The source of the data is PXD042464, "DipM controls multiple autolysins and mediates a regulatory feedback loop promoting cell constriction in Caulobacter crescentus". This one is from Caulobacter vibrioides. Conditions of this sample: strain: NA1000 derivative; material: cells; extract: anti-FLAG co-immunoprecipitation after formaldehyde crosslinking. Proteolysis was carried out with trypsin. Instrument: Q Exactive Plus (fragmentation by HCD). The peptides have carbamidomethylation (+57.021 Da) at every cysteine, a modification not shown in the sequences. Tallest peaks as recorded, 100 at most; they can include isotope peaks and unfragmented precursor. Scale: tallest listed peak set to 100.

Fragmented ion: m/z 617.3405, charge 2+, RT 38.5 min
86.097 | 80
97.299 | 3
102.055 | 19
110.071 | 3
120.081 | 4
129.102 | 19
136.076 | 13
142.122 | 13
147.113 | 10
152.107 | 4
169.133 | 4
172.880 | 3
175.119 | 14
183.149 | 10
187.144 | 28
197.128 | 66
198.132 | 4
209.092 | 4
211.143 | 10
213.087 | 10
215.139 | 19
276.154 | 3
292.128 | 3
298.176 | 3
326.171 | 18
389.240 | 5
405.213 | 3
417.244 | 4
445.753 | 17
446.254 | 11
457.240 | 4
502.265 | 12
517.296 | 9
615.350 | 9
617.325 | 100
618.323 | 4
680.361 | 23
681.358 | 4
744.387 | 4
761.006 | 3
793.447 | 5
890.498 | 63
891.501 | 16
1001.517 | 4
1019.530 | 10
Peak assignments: 147.11 y1 +K; 276.15 y2 +E; 389.24 y3 +L; 517.30 y4 +Q; 680.36 y5 +Y; 793.45 y6 +L; 890.50 y7 +P; 445.75 y7++; 215.14 b2 +LT; 129.10 y1-H2O; 197.13 b2-H2O; 326.17 b3-H2O; 187.14 a2; 183.15 internal-PL-CO; 211.14 internal-PL; 292.13 internal-YQ; 405.21 internal-LYQ; 502.27 internal-PLYQ; 615.35 internal-PLYQL; 744.39 internal-PLYQLE; 86.10 L/I immonium; 102.06 E immonium; 136.08 Y immonium; 198.13 b2-H2O M+1; 446.25 y7++ M+1; 681.36 y5 M+1; 891.50 y7 M+1
Likeliest peptide: LTEPLYQLEK (prob. 0.99)
Elemental formula: C57H92N12O18; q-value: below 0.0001; Protein match: Zinc dependent phospholipase C/S1-P1 nuclease-family protein (CCNA_01183, A0A0H3C6P5); Position in protein: 265-274; Neutral mass: 1232.666 Da